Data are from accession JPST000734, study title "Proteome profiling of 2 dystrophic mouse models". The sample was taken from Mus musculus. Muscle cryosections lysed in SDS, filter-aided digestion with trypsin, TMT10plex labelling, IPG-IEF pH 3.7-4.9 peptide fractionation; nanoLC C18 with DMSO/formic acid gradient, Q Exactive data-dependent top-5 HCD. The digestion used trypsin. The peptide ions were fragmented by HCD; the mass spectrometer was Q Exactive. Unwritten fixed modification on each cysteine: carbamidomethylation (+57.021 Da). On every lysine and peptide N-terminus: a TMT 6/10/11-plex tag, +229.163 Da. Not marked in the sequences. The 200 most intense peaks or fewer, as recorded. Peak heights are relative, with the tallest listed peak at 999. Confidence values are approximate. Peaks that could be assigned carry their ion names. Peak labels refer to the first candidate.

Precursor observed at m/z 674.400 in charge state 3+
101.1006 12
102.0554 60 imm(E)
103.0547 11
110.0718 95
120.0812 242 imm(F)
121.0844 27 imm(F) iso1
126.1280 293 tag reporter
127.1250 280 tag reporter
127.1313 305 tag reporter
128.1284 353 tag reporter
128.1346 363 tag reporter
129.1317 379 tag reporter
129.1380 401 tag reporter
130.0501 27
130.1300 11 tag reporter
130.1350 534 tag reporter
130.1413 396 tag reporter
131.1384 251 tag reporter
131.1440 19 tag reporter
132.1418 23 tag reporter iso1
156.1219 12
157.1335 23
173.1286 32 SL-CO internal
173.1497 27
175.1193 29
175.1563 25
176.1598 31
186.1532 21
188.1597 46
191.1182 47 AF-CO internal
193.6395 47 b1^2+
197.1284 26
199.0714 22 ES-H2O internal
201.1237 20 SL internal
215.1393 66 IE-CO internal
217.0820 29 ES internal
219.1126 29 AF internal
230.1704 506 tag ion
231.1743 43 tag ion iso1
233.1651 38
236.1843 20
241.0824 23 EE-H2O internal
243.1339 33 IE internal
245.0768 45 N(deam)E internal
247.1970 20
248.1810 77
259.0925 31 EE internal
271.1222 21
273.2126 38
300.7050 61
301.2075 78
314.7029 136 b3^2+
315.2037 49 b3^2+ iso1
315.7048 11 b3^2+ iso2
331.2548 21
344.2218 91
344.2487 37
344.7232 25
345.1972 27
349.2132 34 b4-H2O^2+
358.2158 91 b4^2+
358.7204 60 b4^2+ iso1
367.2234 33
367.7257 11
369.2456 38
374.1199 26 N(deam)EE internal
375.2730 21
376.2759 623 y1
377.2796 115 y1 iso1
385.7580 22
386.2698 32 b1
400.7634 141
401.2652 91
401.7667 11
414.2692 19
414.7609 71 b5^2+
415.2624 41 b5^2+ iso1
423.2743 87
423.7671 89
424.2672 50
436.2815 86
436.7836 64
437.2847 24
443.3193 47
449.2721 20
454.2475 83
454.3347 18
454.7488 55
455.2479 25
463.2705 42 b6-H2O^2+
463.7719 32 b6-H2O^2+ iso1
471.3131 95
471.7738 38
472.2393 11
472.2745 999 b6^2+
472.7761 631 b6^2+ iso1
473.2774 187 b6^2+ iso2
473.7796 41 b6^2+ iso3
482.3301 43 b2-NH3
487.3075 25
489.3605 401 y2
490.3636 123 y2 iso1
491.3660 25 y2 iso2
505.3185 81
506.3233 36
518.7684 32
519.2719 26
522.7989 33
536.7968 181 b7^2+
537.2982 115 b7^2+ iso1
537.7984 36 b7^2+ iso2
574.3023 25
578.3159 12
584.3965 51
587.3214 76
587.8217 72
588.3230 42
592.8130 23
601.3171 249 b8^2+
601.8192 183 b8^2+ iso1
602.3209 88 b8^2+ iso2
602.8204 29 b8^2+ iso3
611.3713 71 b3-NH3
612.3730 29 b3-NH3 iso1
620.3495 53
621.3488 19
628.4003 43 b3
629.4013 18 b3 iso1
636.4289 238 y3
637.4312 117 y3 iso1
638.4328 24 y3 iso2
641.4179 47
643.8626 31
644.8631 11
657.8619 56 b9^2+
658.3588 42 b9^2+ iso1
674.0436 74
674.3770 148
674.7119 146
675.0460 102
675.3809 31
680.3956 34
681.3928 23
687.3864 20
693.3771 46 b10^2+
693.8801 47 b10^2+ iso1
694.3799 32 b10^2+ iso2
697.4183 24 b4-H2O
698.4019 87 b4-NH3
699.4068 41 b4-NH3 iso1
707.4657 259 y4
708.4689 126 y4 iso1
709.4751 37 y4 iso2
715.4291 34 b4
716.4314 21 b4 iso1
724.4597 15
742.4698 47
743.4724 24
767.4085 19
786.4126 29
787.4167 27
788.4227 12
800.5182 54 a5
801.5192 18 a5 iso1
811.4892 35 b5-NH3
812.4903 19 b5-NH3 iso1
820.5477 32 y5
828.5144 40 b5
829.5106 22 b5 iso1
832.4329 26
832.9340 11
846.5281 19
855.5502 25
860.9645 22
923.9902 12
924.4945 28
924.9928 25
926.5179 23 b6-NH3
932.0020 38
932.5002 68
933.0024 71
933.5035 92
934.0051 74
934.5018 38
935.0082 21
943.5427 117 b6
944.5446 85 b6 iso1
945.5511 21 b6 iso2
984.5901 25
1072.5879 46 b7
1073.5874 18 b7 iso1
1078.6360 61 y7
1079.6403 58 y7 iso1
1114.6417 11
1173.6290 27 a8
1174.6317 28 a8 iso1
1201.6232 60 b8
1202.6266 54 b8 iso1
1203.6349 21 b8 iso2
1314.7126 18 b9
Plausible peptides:
- RIESLN(deam)EEIAFLK (probable, 90%)
PTMs: deamidation on N6
Elemental formula: C86[13C]8H155N19[15N]2O27
Theoretical neutral mass: 2020.1610 Da
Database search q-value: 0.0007
Organism: Mus musculus
Neutral mass: 2020.178 Da